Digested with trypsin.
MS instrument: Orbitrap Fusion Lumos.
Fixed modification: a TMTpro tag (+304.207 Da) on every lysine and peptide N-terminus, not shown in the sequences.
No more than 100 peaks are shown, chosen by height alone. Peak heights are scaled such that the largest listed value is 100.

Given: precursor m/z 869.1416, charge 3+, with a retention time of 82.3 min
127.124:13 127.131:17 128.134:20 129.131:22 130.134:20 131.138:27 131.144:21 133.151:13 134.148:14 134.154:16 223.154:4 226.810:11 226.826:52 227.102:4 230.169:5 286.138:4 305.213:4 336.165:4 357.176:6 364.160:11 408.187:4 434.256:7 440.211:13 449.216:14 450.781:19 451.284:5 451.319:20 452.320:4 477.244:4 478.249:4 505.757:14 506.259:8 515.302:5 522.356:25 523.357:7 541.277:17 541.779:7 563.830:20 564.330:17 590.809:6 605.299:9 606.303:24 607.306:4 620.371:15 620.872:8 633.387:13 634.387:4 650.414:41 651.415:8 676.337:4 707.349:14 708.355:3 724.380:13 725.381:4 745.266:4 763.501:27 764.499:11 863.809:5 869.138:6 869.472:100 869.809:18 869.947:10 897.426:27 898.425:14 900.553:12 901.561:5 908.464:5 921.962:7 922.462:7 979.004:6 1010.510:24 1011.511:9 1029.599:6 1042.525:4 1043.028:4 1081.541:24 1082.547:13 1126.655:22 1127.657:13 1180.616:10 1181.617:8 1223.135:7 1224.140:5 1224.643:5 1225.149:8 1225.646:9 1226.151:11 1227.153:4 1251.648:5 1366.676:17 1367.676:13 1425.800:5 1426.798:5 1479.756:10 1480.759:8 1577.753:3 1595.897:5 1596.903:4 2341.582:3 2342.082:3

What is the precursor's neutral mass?
Neutral mass: 2604.403 Da; formula: (m/z − 1.00728) × 3.

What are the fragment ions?
y1 (451.319), y2 (522.356), y3 (650.414), y4 (763.501), y5 (900.553), y5(2+) (450.781), y6 (1029.599), y6(2+) (515.302), y7 (1126.655), y7(2+) (563.830), y8(2+) (620.371), y10 (1425.800), y12 (1595.897), b1 (434.256), b3 (606.303), b4 (707.349), b5 (897.426), b6 (1010.510), b7 (1081.541), b8 (1180.616), b9 (1251.648), b10 (1366.676), b11 (1479.756), b14(2+) (921.962), b16(2+) (1042.525), y3-NH3 (633.387), p(3+) (869.138), int PE (227.102), int VAD (286.138), int AVAD (357.176), int PEH (364.160), int LPEH (477.244), int PEHLQ (605.299), int PEHLQA (676.337), cleaved tag (305.213), reporter (127.124), reporter (127.131), reporter (128.134), reporter (129.131), reporter (130.134), reporter (131.138), reporter (131.144), reporter (133.151), reporter (134.148), reporter (134.154), y5(2+) iso1 (451.284), y1 iso1 (452.320), y2 iso1 (523.357), y7(2+) iso1 (564.330), b3 iso1 (607.306), y8(2+) iso1 (620.872), y3-NH3 iso1 (634.387), y3 iso1 (651.415), b4 iso1 (708.355), y4 iso1 (764.499), b5 iso1 (898.425), y5 iso1 (901.561), b14(2+) iso1 (922.462), b6 iso1 (1011.511), b16(2+) iso1 (1043.028), b7 iso1 (1082.547), y7 iso1 (1127.657), b8 iso1 (1181.617), b10 iso1 (1367.676), y10 iso1 (1426.798), b11 iso1 (1480.759), y12 iso1 (1596.903)

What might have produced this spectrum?
#1 EGDTW[Trp->Kynurenin]LAVADLPEHLQAK [high]

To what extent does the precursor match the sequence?
The calculated m/z equals 869.1421; accordingly, the error equals -0.6 ppm.

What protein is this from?
Probable cytochrome C-type biogenesis protein (Bd1606, Q6MMM1), residues 162 to 179.

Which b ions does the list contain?
b1, b3, b4, b5, b6, b7, b8, b9, b10, b11, b14 and b16.

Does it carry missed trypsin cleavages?
The peptide contains none.